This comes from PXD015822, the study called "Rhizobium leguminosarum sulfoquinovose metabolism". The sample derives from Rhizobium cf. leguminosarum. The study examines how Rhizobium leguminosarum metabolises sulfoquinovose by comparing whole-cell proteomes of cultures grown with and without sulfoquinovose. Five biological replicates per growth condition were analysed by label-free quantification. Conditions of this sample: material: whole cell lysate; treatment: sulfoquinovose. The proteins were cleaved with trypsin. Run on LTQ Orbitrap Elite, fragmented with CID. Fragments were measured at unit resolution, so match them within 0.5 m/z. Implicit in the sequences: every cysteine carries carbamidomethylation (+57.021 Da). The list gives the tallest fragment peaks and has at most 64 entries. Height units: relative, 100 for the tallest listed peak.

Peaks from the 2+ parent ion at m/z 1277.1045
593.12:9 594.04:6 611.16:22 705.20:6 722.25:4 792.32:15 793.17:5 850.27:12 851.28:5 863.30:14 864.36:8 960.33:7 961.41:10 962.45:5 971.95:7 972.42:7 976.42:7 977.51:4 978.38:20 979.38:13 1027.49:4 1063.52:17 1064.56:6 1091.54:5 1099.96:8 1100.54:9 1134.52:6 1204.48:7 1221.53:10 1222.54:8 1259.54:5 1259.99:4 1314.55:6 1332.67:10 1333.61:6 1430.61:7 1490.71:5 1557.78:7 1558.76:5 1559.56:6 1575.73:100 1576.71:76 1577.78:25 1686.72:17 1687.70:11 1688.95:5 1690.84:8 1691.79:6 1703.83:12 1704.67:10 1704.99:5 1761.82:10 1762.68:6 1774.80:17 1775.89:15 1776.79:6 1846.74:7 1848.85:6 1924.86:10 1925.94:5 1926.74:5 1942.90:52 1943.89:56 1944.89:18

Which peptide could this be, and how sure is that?
PAADGAQPAAQPEQSASLASGSADIDK (99%)

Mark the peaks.
705.20 (y7), 792.32 (y8), 863.30 (y9), 976.42 (y10), 1063.52 (y11), 1134.52 (y12), 1221.53 (y13), 1575.73 (y16), 1703.83 (y17), 1774.80 (y18), 1942.90 (y20), 971.95 (y20 2+), 1099.96 (y23 2+), 611.16 (b7), 850.27 (b10), 978.38 (b11), 1332.67 (b14), 1490.71 (b16), 1690.84 (b18), 1761.82 (b19), 1848.85 (b20), 1557.78 (y16-H2O), 1686.72 (y17-NH3), 1924.86 (y20-H2O), 593.12 (b7-H2O), 960.33 (b11-H2O), 961.41 (b11-NH3), 1314.55 (b14-H2O), 1559.56 (b17-H2O), 793.17 (y8 iso1), 851.28 (b10 iso1), 864.36 (y9 iso1), 962.45 (b11-NH3 iso1), 977.51 (y10 iso1), 979.38 (b11 iso1), 1064.56 (y11 iso1), 1222.54 (y13 iso1), 1333.61 (b14 iso1), 1576.71 (y16 iso1), 1687.70 (y17-NH3 iso1), 1691.79 (b18 iso1), 1704.67 (y17 iso1), 1762.68 (b19 iso1), 1775.89 (y18 iso1), 1943.89 (y20 iso1)

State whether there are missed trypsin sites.
Count: 0.

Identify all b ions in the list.
b7, b10, b11, b14, b16, b18, b19 and b20.